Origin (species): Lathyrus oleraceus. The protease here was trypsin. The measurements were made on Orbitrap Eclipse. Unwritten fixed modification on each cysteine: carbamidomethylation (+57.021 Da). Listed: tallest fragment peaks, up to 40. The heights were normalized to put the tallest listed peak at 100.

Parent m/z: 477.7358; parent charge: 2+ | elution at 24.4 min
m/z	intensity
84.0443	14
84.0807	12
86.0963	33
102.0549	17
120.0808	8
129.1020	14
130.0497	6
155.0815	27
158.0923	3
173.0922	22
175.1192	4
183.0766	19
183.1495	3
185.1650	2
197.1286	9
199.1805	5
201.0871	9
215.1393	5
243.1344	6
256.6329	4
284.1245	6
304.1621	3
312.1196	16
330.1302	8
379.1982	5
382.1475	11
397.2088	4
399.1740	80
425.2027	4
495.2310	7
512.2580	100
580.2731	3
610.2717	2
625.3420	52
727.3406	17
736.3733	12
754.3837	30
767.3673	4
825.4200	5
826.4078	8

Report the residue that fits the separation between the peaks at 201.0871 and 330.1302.
The interval measures 129.0431 and matches glutamate (E), residue mass 129.0426.

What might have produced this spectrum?
EAELHAQ[+0.9840]R
Estimated confidence: very high
Other contenders: none in contention

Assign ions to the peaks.
84.04  E-18 immonium
86.10  L/I immonium
102.05  a1
158.09  y1-17
173.09  a2
175.12  y1
183.08  b2-18
201.09  b2
215.14  internal-EL-28
243.13  internal-EL
256.63  y4^2
304.16  y2
312.12  b3-18
330.13  b3
425.20  b4-18
495.23  y4-17
512.26  y4
580.27  b5
625.34  y5
736.37  y6-18
754.38  y6
825.42  y7

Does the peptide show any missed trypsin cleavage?
No site was missed.

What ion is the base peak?
At m/z 512.2580 the ion is y4, which denotes the last 4 residues (HAQR), charge 1+.

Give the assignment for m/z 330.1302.
m/z: 330.1302 | Ion: b3 | Description: the first 3 residues (EAE), charge 1+